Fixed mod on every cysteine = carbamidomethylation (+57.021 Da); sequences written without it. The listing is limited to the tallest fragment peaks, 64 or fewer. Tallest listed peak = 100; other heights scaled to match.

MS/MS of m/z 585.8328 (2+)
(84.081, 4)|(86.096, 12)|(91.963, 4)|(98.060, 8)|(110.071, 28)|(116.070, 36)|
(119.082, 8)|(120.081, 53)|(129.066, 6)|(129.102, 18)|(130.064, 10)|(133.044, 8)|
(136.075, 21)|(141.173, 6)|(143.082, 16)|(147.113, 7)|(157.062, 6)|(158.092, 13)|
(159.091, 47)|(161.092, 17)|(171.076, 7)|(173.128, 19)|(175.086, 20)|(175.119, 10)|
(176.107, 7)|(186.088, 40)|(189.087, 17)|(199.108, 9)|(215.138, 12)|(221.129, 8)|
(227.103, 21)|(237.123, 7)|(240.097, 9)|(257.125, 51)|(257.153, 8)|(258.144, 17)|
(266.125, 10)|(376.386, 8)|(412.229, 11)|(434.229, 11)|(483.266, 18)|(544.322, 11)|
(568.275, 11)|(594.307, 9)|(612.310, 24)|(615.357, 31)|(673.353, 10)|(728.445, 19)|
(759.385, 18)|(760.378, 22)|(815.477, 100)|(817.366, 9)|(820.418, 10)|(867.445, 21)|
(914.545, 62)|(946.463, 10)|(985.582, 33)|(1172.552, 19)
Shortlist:
1. NAAVSLAQQLR (prob. 99%)
Error: -0.5 ppm; Bond coverage: 7 of 10; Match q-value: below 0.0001; Species: Toxoplasma gondii; Neutral mass: 1169.651 Da
Ions assigned: y7+ at 815.477 | y8+ at 914.545 | b3+ at 257.125 | b2+ at 186.088 | y9+ at 985.582 | y5+ at 615.357 | y6+ at 728.445 | int. AVS at 258.144 | a2+ at 158.092 | imm L/I at 86.096 | y4+ at 544.322 | y1+ at 175.119 | b3-NH3+ at 240.097
Probably co-isolated: STVTTHEM[Oxidation]YTPEWFEAHQK/4 at m/z 585.27, with y1+ at 147.113 | b2+ at 189.087 | y3+ at 412.229 | y4+ at 483.266 | y5+ at 612.310 | y6+ at 759.385

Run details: Species sampled: Toxoplasma gondii ME49. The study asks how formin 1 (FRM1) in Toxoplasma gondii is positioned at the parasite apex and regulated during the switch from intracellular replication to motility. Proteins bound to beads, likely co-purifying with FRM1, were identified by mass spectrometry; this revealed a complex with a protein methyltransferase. Digestion enzyme: trypsin. These spectra were measured on Orbitrap Eclipse.